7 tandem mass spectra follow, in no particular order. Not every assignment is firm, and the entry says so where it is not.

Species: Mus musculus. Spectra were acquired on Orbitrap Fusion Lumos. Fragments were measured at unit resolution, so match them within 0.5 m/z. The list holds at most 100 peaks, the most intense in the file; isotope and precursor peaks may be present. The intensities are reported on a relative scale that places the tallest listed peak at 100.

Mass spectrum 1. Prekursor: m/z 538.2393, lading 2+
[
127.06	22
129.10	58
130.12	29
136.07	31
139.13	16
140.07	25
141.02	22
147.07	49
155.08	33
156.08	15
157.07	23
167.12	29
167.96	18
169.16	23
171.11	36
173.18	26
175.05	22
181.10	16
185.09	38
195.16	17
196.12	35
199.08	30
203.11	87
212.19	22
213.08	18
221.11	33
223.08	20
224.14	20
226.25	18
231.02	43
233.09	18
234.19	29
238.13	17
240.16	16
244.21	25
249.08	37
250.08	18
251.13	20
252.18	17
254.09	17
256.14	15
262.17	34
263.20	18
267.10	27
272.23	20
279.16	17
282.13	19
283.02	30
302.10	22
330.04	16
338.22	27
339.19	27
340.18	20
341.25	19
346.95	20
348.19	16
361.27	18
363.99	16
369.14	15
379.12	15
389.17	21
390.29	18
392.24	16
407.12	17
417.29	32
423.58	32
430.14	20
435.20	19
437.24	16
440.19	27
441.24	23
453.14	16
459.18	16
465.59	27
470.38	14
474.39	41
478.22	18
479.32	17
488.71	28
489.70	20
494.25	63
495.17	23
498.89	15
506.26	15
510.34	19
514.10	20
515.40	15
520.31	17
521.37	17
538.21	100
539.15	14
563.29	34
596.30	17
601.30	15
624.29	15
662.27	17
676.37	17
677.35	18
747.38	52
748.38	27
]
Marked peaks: 147.07 -> y1, 234.19 -> y2, 494.25 -> y4, 231.02 -> b2, 302.10 -> b3, 129.10 -> y1-H2O, 563.29 -> y5-H3PO4, 676.37 -> y6-H3PO4, 747.38 -> y7-H3PO4, 203.11 -> a2, 136.07 -> imm Y, 495.17 -> y4+i, 748.38 -> y7-H3PO4+i
Candidates:
  TEALS(+79.97)PYSK - very high, 99%

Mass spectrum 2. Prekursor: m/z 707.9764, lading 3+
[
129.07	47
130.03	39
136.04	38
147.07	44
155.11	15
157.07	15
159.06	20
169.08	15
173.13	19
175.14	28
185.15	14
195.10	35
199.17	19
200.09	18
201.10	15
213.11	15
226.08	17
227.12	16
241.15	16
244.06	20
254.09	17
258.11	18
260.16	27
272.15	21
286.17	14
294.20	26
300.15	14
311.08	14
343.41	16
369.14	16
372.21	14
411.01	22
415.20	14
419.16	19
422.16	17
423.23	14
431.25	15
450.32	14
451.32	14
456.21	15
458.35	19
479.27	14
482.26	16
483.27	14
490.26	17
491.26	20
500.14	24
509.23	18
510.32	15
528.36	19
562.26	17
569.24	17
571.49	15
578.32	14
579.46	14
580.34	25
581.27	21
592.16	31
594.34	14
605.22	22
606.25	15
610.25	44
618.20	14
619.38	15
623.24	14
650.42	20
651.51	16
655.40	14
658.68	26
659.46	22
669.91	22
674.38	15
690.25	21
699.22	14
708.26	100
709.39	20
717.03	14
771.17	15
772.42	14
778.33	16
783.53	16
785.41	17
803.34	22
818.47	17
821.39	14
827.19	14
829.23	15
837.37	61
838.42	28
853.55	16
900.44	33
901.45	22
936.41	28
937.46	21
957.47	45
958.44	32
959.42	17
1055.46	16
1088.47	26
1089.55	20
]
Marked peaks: 147.07 -> y1, 260.16 -> y2, 490.26 -> y4, 605.22 -> y5, 1055.46 -> y9, 528.36 -> y9^2, 195.10 -> b2, 294.20 -> b3, 422.16 -> b4, 509.23 -> b5, 580.34 -> b6, 837.37 -> b8, 419.16 -> b8^2, 936.41 -> b9, 129.07 -> y1-H2O, 372.21 -> y3-NH3, 674.38 -> y6-H3PO4, 803.34 -> y7-H3PO4, 900.44 -> y8-H3PO4, 479.27 -> y9-H3PO4^2, 491.26 -> b5-H2O, 562.26 -> b6-H2O, 818.47 -> b16-H3PO4^2, 838.42 -> b8+i, 937.46 -> b9+i
Candidates:
  GHVQSAQEVMGPES(+79.97)DTELK - high, 95%

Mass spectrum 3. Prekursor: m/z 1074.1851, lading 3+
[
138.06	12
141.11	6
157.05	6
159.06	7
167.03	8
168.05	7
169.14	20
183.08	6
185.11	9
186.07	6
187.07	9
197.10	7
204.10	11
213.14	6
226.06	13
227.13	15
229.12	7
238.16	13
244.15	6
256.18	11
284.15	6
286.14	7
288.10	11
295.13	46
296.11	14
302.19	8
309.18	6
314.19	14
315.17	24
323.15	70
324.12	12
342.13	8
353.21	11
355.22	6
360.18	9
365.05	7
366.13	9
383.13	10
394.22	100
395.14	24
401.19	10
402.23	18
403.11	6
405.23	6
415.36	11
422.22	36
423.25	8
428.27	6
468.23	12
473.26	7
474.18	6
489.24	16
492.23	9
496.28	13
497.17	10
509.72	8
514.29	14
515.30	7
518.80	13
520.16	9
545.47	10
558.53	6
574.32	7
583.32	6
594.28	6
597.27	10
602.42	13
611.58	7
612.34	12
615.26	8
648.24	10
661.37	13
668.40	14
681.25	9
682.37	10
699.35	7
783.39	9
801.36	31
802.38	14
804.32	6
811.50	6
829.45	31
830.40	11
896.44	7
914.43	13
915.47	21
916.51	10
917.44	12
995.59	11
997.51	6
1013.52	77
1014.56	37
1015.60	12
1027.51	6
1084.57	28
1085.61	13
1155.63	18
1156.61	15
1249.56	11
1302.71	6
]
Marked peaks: no ion series assigned
Candidates: unassigned

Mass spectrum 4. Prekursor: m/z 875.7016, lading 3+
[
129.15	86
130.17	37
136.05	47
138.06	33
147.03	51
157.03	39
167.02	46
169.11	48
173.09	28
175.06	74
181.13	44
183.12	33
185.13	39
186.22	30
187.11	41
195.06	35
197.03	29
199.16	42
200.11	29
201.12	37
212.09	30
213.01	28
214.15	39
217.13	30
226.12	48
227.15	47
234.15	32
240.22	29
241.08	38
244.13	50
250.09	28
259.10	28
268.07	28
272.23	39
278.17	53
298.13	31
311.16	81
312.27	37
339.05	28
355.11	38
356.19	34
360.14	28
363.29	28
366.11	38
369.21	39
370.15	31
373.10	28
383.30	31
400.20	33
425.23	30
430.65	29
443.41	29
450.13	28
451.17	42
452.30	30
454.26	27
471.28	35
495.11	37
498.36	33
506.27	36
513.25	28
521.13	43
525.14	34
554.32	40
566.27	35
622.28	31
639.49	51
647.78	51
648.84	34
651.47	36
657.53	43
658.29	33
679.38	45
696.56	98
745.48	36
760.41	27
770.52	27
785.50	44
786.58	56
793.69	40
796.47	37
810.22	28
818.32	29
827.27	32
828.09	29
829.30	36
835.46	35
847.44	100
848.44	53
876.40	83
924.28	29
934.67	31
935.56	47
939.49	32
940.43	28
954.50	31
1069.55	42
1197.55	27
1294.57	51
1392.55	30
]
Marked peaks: 175.06 -> y1, 451.17 -> y3, 566.27 -> y4, 810.22 -> y6, 939.49 -> y7, 1197.55 -> y9, 1294.57 -> y10, 793.69 -> y13^2, 770.52 -> b16-H2O^2, 924.28 -> b19-H3PO4^2, 157.03 -> b2-H3PO4 or y1-H2O, 136.05 -> imm Y
Candidates:
  SS(+79.97)GADGSLPSTPPPPEEEEDDLYR - low, 45%
  S(+79.97)SGADGSLPSTPPPPEEEEDDLYR - very low, 25%
  SSGADGSLPST(+79.97)PPPPEEEEDDLYR - very low, 15%
  SSGADGS(+79.97)LPSTPPPPEEEEDDLYR - very low, 5%
Positional isomers that this scan does not fully resolve.

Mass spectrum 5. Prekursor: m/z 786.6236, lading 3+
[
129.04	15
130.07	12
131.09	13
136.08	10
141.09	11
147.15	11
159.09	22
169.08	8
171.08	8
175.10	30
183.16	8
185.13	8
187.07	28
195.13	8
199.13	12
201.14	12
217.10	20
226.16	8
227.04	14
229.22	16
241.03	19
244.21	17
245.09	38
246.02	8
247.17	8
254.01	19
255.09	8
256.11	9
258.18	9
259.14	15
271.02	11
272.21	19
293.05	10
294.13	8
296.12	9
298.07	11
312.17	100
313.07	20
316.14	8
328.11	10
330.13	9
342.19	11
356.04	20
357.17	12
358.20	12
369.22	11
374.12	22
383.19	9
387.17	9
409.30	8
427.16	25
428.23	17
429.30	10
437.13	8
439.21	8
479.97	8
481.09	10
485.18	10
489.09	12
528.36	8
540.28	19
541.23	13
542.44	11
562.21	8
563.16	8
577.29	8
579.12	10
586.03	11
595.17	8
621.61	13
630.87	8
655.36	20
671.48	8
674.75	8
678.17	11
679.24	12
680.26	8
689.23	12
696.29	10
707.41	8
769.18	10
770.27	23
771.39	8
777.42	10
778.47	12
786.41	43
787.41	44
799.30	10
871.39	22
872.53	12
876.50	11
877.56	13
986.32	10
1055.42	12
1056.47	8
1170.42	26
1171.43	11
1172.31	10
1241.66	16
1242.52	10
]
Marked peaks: no ion series assigned
Candidates: unidentified

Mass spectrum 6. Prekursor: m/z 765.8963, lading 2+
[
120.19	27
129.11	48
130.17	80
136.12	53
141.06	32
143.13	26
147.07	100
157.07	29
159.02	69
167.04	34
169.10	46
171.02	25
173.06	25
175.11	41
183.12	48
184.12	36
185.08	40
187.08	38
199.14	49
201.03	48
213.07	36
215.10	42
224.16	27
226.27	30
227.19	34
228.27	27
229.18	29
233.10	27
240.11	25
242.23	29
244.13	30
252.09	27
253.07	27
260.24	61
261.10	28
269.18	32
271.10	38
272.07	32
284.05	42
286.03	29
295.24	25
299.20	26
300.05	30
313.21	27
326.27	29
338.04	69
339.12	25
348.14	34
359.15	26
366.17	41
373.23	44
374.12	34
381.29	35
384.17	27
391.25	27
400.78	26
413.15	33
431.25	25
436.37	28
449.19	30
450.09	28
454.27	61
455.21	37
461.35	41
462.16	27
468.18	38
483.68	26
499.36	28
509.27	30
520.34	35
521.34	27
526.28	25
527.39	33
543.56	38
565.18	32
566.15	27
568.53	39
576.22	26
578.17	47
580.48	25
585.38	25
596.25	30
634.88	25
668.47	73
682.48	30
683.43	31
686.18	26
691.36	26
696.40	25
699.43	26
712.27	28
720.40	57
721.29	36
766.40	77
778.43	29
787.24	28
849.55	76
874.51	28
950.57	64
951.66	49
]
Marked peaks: 147.07 -> y1, 260.24 -> y2, 373.23 -> y3, 520.34 -> y4, 720.40 -> y6, 849.55 -> y7, 950.57 -> y8, 187.08 -> b2, 468.18 -> b5, 129.11 -> y1-H2O, 242.23 -> y2-H2O, 169.10 -> b2-H2O, 313.21 -> b4-H3PO4, 159.02 -> a2, 120.19 -> imm F, 951.66 -> y8+i
Candidates:
  VSS(+79.97)GGLTESLFILK - moderate, 75%
  VS(+79.97)SGGLTESLFILK - very low, 25%
Positional isomers that this scan does not fully resolve.

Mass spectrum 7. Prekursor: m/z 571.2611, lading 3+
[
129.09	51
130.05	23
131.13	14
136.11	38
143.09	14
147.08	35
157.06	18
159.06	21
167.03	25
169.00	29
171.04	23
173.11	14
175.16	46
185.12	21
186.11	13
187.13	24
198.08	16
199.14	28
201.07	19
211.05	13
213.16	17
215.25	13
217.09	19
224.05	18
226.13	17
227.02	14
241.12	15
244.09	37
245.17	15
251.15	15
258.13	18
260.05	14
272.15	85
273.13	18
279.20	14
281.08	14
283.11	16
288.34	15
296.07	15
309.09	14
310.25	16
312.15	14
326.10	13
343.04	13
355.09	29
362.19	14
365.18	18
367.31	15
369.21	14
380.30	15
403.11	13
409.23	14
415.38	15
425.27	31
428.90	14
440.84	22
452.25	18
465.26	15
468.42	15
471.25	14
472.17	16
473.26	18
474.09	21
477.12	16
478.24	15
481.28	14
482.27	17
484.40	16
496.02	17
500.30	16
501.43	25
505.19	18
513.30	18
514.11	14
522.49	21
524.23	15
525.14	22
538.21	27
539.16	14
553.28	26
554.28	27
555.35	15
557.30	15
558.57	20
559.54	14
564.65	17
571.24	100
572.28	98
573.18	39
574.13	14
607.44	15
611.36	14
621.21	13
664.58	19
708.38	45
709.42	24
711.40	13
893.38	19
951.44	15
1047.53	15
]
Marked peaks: 175.16 -> y1, 288.34 -> y2, 425.27 -> y3, 611.36 -> y4, 708.38 -> y5, 893.38 -> y8, 1047.53 -> y10, 524.23 -> y10^2, 129.09 -> b2, 198.08 -> b3-H2O, 159.06 -> imm W, 709.42 -> y5+i
Candidates:
  AGSAGGPS(+79.97)PGGGAPWHLR - moderate, 80%
  AGS(+79.97)AGGPSPGGGAPWHLR - very low, 20%
Positional isomers that this scan does not fully resolve.